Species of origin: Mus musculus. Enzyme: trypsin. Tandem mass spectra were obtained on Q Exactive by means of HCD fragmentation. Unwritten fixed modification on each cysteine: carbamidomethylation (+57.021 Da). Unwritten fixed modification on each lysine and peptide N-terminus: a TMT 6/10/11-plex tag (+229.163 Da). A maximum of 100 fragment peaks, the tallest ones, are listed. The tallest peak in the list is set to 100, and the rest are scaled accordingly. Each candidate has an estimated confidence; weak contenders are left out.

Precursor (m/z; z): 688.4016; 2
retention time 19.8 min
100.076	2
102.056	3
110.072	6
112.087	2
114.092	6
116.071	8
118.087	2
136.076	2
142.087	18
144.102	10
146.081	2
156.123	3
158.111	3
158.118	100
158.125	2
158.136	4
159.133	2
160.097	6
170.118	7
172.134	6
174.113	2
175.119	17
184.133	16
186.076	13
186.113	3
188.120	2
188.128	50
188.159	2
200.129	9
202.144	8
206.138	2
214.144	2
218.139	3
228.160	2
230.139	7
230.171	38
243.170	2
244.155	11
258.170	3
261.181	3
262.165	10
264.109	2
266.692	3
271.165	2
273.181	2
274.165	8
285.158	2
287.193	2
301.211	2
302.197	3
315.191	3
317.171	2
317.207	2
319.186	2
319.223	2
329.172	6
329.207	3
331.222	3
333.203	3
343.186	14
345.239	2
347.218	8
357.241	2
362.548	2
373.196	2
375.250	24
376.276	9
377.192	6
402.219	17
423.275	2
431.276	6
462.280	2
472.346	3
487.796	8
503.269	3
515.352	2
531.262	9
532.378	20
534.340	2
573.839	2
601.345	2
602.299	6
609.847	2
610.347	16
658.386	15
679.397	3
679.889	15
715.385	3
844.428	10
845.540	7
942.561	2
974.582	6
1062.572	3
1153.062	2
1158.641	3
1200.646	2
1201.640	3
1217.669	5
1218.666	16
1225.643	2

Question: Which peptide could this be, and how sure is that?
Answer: GDEALEKR
How sure: very high

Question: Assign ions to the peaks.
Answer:
230.17: whole tag
532.38: y(2)
175.12: y(1)
402.22: b(2)
679.89: precursor-NH3++
844.43: b(6)
531.26: b(3)
487.80: y(6)++
845.54: y(5)
974.58: y(6)
602.30: b(4)
715.39: b(5)
102.06: imm(E)
503.27: a(3)
679.40: precursor-H2O++
112.09: imm(R-NH3)
515.35: y(2)-NH3
601.35: b(7)++
423.28: y(5)++
287.19: b(1)

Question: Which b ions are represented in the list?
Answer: b1, b2, b3, b4, b5, b6 and b7.

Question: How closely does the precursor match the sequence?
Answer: The deviation from the calculated m/z of 688.4009 is +1.0 ppm.